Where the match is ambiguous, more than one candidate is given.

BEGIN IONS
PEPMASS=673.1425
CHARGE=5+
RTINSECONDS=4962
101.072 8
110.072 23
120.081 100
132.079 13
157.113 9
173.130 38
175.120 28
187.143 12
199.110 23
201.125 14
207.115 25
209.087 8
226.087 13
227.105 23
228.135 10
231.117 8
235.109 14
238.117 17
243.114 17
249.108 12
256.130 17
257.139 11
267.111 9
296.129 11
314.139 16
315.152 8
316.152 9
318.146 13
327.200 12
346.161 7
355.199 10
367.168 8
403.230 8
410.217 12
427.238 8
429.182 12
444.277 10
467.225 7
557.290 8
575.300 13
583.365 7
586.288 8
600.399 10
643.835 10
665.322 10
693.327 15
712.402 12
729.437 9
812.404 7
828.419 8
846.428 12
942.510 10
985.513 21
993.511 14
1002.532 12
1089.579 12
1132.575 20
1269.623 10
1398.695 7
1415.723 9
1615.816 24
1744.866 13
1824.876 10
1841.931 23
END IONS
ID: SINQPSAVFQSFTIPESLEHFSGEEGVLRR (highly likely)
Chemical formula: C149H229N41O48; Monoisotopic mass: 3360.6739 Da; Bond coverage: 11 of 29; From protein: ABC-type transporter, periplasmic component (Cgl1990, Q8NP35); Species: Corynebacterium glutamicum; Measured neutral mass: 3360.676 Da
Annotated peaks: Q immonium (101.072), H immonium (110.072), F immonium (120.081), a(2) (173.130), y(1) (175.120), internal PE-CO (199.110), b(2) (201.125), internal SF-CO (207.115), internal PE (227.105), internal IN (228.135), internal SF (235.109), internal PSA-H2O (238.117), internal PSA (256.130), internal EH (267.111), internal PSAV (355.199), internal SLEH (467.225), y(10) 2+ (575.300), y(5)-NH3 (583.365), y(5) (600.399), y(11) 2+ (643.835), internal PESLEH (693.327), y(6)-NH3 (712.402), y(6) (729.437), y(9)-NH3 (985.513), y(9) (1002.532), y(10)-NH3 (1132.575), y(11)-NH3 (1269.623), y(12)-NH3 (1398.695), y(12) (1415.723), y(14) (1615.816), y(15) (1744.866), y(16)-NH3 (1824.876), y(16) (1841.931)

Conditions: The sample was prepared from Corynebacterium glutamicum ATCC 13032. The sample: strain: ATCC 13032; genotype: wild type; material: cells; medium: glucose minimal medium; time: late exponential phase; treatment: regular iron; dose: 36 µM iron. Cleavage enzyme: trypsin. The mass spectrometer used for acquisition was TripleTOF 6600.